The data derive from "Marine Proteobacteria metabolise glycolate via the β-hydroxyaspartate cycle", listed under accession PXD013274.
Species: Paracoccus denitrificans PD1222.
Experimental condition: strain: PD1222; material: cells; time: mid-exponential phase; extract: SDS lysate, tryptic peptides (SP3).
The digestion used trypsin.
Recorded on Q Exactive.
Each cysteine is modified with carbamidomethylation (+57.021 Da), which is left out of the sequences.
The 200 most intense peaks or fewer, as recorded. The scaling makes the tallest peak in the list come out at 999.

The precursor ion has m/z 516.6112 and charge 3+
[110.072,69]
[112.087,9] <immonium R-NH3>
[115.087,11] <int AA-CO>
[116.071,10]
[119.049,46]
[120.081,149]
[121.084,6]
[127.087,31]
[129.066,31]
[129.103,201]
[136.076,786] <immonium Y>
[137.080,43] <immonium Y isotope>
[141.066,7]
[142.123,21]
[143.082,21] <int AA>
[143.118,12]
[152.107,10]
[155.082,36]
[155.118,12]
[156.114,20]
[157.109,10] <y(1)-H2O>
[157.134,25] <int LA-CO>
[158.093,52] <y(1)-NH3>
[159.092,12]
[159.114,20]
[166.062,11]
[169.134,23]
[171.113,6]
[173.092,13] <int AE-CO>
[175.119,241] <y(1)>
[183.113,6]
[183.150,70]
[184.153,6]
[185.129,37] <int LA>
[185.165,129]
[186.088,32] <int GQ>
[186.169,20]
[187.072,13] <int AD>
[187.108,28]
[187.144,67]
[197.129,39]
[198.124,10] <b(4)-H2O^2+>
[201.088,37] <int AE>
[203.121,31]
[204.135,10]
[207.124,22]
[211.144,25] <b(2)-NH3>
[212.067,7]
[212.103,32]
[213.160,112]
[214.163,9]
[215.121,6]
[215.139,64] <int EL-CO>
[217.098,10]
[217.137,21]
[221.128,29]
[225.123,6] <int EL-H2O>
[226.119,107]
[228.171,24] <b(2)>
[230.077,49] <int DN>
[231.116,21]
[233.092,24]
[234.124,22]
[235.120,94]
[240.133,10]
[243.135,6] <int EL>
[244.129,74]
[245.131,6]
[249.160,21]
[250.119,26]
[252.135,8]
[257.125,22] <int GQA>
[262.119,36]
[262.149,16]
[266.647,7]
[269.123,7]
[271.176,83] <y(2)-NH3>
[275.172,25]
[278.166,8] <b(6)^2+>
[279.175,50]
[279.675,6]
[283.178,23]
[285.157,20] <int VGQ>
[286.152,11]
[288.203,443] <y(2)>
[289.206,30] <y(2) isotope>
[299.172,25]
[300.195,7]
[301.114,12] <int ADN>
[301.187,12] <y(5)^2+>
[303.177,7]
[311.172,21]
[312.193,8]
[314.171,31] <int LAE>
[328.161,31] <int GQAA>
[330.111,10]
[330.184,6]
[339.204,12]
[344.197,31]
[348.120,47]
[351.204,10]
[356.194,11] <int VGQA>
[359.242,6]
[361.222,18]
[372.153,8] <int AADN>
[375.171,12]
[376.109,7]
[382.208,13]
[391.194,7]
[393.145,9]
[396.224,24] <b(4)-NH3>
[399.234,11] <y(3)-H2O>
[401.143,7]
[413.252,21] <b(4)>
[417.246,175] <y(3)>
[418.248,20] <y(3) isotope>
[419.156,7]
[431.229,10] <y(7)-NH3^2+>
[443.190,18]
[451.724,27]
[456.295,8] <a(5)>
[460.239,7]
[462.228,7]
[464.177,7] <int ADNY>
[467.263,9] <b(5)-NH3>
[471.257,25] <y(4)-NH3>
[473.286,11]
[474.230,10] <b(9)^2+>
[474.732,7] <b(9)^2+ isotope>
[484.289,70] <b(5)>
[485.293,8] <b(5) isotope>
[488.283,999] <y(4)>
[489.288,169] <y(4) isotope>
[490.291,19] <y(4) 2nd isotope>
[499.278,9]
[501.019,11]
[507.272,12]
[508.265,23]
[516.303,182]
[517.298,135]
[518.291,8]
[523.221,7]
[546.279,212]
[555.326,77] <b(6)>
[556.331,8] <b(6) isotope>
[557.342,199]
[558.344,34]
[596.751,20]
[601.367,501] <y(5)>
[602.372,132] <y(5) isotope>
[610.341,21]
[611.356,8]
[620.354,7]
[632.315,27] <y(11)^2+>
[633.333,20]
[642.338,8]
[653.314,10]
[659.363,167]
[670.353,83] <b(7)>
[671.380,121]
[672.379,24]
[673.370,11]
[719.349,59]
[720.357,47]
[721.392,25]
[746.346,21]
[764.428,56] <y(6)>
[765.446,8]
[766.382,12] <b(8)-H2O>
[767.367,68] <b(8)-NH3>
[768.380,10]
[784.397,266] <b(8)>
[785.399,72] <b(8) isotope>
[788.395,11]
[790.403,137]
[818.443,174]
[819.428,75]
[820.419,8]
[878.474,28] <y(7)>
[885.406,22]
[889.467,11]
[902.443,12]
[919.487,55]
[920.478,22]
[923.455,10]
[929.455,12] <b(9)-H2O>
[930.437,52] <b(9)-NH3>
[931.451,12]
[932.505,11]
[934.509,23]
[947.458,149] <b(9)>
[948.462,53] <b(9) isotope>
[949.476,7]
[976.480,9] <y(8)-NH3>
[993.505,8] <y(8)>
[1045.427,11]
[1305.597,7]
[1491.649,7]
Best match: KVGQAADNYLAELR
Certainty: firm, 99%
Next best: -
Modified residues: none; Molecular formula: C67H110N20O22; Calculated mass: 1546.8104 Da; Precursor error: +0.9 ppm; Bonds covered: 12 of 13; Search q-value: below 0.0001; Protein's organism: Paracoccus denitrificans